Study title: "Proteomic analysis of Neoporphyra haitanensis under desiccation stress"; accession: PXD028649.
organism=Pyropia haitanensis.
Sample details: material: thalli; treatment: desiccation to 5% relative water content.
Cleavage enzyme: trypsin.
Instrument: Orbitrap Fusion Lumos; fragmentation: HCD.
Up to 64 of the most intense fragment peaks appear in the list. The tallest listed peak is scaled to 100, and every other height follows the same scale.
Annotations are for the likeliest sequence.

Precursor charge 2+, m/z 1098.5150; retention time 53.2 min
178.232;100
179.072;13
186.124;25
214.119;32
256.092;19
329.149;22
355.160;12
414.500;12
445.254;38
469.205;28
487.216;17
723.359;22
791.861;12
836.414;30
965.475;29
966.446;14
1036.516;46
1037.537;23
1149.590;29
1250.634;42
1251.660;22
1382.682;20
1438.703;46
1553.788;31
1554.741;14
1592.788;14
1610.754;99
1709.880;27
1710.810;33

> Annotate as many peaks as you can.
445.25 is y4 | 836.41 is y7 | 965.48 is y8 | 1036.52 is y9 | 1149.59 is y10 | 1250.63 is y11 | 1438.70 is y13 | 1610.75 is y15 | 214.12 is b2 | 329.15 is b3 | 487.22 is b5 | 469.21 is b5-H2O | 186.12 is a2

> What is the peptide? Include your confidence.
1. NVDSAVGDGMTLAEIYDAAQR (99%)

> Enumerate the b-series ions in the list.
b2, b3 and b5.

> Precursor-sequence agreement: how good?
The calculated value is m/z 1098.5155, and the resulting error is -0.5 ppm.

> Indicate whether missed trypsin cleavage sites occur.
No.

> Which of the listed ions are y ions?
y4, y7, y8, y9, y10, y11, y13 and y15.